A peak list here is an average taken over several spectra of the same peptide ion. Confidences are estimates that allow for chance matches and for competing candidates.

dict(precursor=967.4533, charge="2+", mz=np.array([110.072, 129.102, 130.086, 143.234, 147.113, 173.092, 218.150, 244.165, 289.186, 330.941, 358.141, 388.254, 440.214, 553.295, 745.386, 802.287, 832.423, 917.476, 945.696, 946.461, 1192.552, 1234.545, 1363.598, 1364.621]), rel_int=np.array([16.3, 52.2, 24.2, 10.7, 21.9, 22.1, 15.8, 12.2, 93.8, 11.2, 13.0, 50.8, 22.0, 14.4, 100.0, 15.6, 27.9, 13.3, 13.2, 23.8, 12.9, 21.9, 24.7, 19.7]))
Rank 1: ATIDGLENM(+43.01)NSPEMVAAK 0.99
PTMs: carbamylation on M9; Calculated monoisotopic mass: 1932.8921 Da; Species: Escherichia coli; Residues the ladder does not order: A1-T2, I3-L6, N8-M9, P12-M14
Identified fragments: 129.10 = y1-H2O; 130.09 = y1-NH3; 147.11 = y1; 173.09 = b2; 218.15 = y2; 289.19 = y3; 358.14 = PEM internal; 388.25 = y4; 440.21 = b5-H2O; 553.30 = b6-H2O; 745.39 = y7; 832.42 = y8; 946.46 = y9; 1234.55 = y11; 1363.60 = y12; 1364.62 = y12 isotope

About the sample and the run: The biological material was derived from Escherichia coli. Precursors were fragmented using HCD.